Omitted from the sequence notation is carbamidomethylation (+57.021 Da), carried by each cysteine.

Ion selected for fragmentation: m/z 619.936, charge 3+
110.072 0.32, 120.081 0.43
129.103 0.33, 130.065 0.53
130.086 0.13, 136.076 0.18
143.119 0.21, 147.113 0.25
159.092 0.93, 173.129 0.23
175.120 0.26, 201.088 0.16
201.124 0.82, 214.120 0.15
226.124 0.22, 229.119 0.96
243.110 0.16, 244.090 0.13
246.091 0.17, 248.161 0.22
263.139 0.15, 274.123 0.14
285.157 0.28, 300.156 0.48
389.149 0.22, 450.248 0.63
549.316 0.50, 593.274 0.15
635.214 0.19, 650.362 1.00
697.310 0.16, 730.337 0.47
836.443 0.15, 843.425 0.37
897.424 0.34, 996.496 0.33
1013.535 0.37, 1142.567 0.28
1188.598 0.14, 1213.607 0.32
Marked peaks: [(175.120, "y_1 +R"), (450.248, "y_3 +FQ"), (549.316, "y_4 +V"), (650.362, "y_5 +T"), (836.443, "y_6 +W"), (274.123, "b_2 +LC"), (389.149, "b_3 +D"), (635.214, "b_5 +MD"), (120.081, "imm F"), (159.092, "imm W")]
Call: LCDMDTDGGGWTVFQR
Chance of being right: 0.99
Modifications: only the fixed ones | Molecular formula: C78H116N22O27S2 | Theoretical neutral mass: 1856.7822 Da | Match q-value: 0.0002 | Measured neutral mass: 1856.786 Da | Peptide ends: one end was not made by the enzyme | Order taken from the database: L1-C2, M4-D5, T6-G10, F14-Q15

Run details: Origin (species): Homo sapiens. Protease for the digest: trypsin. Fragmentation technique: HCD.